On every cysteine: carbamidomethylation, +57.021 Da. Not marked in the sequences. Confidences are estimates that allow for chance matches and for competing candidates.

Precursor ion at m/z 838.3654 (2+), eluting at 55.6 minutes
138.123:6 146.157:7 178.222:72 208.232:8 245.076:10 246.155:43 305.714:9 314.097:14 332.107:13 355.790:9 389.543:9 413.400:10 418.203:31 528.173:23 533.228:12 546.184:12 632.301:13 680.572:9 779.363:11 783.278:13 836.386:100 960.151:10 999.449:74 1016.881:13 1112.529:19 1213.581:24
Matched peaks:
| m/z | ion |
|---|---|
| 246.155 | y(2) |
| 418.203 | y(4) |
| 533.228 | y(5) |
| 632.301 | y(6) |
| 779.363 | y(7) |
| 836.386 | y(8) |
| 999.449 | y(9) |
| 1112.529 | y(10) |
| 1213.581 | y(11) |
| 245.076 | b(2) |
| 332.107 | b(3) |
| 314.097 | b(3)-H2O |
| 546.184 | b(5)-H2O |
Best match: EDSMTLYGFVDGDAR (99%)
Monoisotopic mass: 1674.7196 Da | Explained intensity: 66% | Bond coverage: 11 of 14 | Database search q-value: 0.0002 | From protein: Holliday junction branch migration complex subunit RuvA (ruvA, A0QWH5) | Location: 54-68 | Species: Mycolicibacterium smegmatis | Stretches of unproven order: E1-D2, G12-D13, A14-R15

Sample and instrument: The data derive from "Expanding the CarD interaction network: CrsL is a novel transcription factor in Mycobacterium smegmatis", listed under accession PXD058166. The sample is from Mycolicibacterium smegmatis. Recorded for this sample: material: cells; genotype: CarD-FLAG; treatment: anhydrotetracycline induction; dose: 1 ng/mL anhydrotetracycline; time: exponential phase (6 h); medium: Middlebrook 7H9 with 0.2% glycerol and 0.05% Tween 80; extract: anti-FLAG immunoprecipitation eluate. Enzymatic digestion was performed using trypsin. Instrument: Orbitrap Fusion Lumos; fragmentation: HCD.